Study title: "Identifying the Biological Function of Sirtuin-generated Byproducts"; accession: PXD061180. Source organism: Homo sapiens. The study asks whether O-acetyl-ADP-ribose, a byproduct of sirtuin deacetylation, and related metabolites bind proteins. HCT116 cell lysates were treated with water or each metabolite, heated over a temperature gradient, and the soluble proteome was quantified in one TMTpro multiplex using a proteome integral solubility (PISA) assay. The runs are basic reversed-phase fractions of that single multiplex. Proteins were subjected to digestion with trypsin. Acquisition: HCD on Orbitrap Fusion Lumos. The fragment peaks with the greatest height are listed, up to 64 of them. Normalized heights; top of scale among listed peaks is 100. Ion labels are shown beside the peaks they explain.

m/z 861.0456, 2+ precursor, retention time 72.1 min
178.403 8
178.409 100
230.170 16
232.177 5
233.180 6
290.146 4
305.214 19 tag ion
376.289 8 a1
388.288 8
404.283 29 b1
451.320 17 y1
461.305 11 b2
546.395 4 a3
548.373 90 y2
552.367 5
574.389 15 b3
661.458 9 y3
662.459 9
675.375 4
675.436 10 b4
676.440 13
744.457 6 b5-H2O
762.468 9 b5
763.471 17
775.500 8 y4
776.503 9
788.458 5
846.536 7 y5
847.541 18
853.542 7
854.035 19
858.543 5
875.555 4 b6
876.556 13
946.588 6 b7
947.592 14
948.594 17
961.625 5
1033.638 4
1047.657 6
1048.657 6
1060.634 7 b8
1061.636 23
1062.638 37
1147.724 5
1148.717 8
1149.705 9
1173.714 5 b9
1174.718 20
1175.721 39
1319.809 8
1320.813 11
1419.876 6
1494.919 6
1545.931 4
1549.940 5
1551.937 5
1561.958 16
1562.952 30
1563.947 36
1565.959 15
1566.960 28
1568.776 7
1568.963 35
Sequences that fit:
- [TMTpro]-VGLTSIANLPK[TMTpro], secure
PTMs: a TMTpro tag on the N-terminus and a TMTpro tag on K11
Calculated mass: 1720.0744 Da
Share of listed intensity explained: 28%
Bond coverage: 10 of 10
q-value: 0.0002
Source protein: Acidic leucine-rich nuclear phosphoprotein 32 family member A (ANP32A, P39687)
Protein's organism: Homo sapiens
Measured neutral mass: 1720.077 Da
Cleavage: one end was not made by the enzyme
Residues whose order the peaks leave open: none